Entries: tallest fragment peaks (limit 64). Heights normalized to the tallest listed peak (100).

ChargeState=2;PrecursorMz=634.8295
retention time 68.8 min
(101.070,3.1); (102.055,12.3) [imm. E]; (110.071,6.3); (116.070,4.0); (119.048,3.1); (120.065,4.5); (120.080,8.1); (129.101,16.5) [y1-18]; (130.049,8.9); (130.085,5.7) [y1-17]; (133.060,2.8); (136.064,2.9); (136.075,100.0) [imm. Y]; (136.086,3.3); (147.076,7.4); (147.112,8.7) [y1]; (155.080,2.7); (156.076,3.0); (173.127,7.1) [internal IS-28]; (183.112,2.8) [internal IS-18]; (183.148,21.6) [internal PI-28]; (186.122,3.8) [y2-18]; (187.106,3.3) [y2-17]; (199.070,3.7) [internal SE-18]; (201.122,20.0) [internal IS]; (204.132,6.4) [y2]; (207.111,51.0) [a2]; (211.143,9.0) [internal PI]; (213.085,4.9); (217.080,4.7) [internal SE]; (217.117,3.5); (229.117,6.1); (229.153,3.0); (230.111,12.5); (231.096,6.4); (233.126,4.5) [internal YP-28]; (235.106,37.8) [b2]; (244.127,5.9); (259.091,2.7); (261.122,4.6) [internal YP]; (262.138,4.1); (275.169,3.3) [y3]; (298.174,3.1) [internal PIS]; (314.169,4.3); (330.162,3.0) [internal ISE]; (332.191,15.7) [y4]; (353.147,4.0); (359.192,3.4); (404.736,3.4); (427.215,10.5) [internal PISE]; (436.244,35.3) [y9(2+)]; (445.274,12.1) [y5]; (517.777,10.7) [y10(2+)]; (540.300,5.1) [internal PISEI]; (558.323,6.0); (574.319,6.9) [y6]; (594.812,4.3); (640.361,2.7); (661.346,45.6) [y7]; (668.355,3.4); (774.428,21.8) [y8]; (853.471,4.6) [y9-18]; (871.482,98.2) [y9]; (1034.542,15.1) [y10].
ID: AYYPISEIGAGK - firm
Modifications: none; Mass error: -0.3 ppm; Matched intensity: 81%; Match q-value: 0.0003; Protein: phosphoenolpyruvate carboxykinase (ATP) (GXM18_05225, A0ABX6J4J0); Location: 5-16; Precursor neutral mass: 1267.644 Da; Order not shown by the fragments: A1-Y2

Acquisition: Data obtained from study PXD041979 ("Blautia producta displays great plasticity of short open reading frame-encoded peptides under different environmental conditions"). Taxon: Blautia producta ATCC 27340 = DSM 2950. Experimental condition: strain: DSM 2950; genome: CP039126; material: cells; time: exponential phase; medium: YCFA; extract: low-molecular-weight fraction, basic depletion (ACN/TEAB). The proteins underwent trypsin digestion. The experiment used HCD for fragmentation.